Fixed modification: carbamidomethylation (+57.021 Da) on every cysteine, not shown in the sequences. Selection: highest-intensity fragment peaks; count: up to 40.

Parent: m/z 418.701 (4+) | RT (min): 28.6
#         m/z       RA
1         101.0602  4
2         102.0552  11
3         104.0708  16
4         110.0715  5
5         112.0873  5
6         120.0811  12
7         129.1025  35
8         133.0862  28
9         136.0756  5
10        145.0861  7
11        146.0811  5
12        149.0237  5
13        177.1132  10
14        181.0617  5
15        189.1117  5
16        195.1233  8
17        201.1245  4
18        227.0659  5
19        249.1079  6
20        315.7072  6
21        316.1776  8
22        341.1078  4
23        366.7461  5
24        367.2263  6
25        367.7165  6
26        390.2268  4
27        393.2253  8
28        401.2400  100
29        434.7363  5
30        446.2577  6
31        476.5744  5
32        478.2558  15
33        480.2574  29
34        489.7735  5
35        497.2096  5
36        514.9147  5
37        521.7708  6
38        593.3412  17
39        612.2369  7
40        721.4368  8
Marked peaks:
a1 102.0552
imm. R-NH3 112.0873
imm. F 120.0811
b2-H2O 227.0659
b4-H2O^2+ 249.1079
b3-H2O 341.1078
y3 393.2253
y7^2+ 434.7363
y8-CH4SO^2+ 446.2577
y12^3+ 476.5744
y8^2+ 478.2558
y4 480.2574
y9-CH4SO^2+ 489.7735
b4-H2O 497.2096
y13^3+ 514.9147
y9^2+ 521.7708
y5 593.3412
b5-H2O 612.2369
y6 721.4368
Peptide call: EDNRDSSM(+15.99)KLSFRA
Confidence in the match: 99%
Chemical formula: C67H110N22O26S
Bonds covered: 9 of 13
Protein: Chromogranin-A (CHGA, P10645)
Protein's organism: Homo sapiens
Stretches of unproven order: N3-D5, F12-A14

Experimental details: The biological material was derived from Homo sapiens. Was there a digestion step? No, the peptides were measured without protease treatment. The instrument used was Orbitrap Exploris 480.